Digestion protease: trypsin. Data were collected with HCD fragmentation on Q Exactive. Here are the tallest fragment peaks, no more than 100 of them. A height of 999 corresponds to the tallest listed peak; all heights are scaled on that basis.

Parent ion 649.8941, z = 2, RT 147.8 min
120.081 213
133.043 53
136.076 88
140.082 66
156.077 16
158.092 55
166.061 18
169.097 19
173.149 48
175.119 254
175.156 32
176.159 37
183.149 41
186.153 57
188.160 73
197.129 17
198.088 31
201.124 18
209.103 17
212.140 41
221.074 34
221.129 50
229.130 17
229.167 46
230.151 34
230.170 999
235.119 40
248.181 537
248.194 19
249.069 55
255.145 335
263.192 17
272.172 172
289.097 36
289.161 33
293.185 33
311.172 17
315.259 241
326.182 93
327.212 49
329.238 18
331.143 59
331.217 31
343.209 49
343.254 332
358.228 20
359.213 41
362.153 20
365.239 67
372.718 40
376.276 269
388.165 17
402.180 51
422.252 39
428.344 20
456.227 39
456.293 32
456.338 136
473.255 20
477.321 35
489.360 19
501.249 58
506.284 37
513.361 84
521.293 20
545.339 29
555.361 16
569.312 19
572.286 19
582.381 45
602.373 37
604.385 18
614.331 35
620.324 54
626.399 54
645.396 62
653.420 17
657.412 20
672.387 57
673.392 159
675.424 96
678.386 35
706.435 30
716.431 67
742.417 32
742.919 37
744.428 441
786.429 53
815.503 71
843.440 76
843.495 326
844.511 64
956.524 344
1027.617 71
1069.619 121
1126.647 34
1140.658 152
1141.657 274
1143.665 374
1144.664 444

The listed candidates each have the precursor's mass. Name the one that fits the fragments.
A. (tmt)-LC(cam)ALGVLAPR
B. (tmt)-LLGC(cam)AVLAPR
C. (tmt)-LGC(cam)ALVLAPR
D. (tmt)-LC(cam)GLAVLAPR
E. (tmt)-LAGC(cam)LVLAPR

(B)
Matched b and y ion counts: 10 for A, 14 for B, 10 for C, 12 for D and 10 for E.

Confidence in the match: 99%
Labelled peaks: {"133.04": "Imm-C(cam)", "158.09": "y1-NH3", "175.12": "y1", "230.17": "intact tag", "255.15": "y2-NH3", "272.17": "y2", "289.10": "int(GC(cam)A)", "315.26": "a1", "326.18": "y3-NH3", "331.14": "int(LGC(cam))", "343.21": "y3", "343.25": "b1", "388.17": "int(GC(cam)AV)", "402.18": "int(LGC(cam)A)", "428.34": "a2", "456.29": "y4", "456.34": "b2", "513.36": "b3", "555.36": "y5", "626.40": "y6", "645.40": "a4", "673.39": "b4", "716.43": "a5", "744.43": "b5", "786.43": "y7", "815.50": "a6", "843.50": "b6", "1027.62": "b8"}